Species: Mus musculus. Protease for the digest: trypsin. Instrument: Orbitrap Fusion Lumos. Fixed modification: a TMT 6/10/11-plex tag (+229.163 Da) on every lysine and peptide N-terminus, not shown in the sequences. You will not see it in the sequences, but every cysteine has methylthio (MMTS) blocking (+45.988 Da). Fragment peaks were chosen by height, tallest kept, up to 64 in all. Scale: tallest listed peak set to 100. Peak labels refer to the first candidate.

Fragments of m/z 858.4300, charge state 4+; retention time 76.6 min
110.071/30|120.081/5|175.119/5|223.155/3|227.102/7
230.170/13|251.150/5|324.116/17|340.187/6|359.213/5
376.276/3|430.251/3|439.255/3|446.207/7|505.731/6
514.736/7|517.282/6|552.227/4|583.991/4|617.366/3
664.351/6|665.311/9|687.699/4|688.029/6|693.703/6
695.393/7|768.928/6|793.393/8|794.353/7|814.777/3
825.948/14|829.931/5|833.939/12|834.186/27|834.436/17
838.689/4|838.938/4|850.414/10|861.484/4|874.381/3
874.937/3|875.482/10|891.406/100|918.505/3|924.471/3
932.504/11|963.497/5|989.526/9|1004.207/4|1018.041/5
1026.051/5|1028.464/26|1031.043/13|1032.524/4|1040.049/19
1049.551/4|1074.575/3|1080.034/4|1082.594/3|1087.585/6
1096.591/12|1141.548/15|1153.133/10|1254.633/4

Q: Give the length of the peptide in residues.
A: 25 amino acid residues.

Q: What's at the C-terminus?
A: Arginine (R)

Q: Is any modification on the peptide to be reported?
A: Yes, the peptide has phosphorylation on S8.

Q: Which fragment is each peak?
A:
175.119	y1+ +R
324.116	y2+ +C
552.227	y4+ +VE
665.311	y5+ +I
794.353	y6+ +E
891.406	y7+ +P
446.207	y7++
1028.464	y8+ +H
514.736	y8++
1141.548	y9+ +L
1254.633	y10+ +I
359.213	b1+ +E
430.251	b2+ +A
517.282	b3+ +S
664.351	b4+ +F
793.393	b5+ +E
850.414	b6+ +G
963.497	b7+ +I
874.937	b11++
924.471	b12++ +V
874.381	y7-NH3+
505.731	y8-H2O++
1032.524	b8-H3PO4+
695.393	b9-H3PO4++
768.928	b10-H3PO4++
825.948	b11-H3PO4++
875.482	b12-H3PO4++
932.504	b13-H3PO4++
989.526	b14-H3PO4++
1040.049	b15-H3PO4++
1080.034	b15-H2O++
1096.591	b16-H3PO4++
1153.133	b17-H3PO4++
833.939	parent-H3PO4++++
223.155	internal LH-CO
227.102	internal PE
251.150	internal LH
340.187	internal PEI
439.255	internal PEIV
110.071	immonium H
120.081	immonium F
230.170	whole tag
834.186	parent-H3PO4++++ iso1
834.436	parent-H3PO4++++ iso2

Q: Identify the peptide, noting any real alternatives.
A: EASFEGIS(ph)KFNVNNTILHPEIVECR
Chance of being right: 99%

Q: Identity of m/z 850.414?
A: m/z 850.414 is due to b6+, that is, the first 6 residues (EASFEG), charge 1+.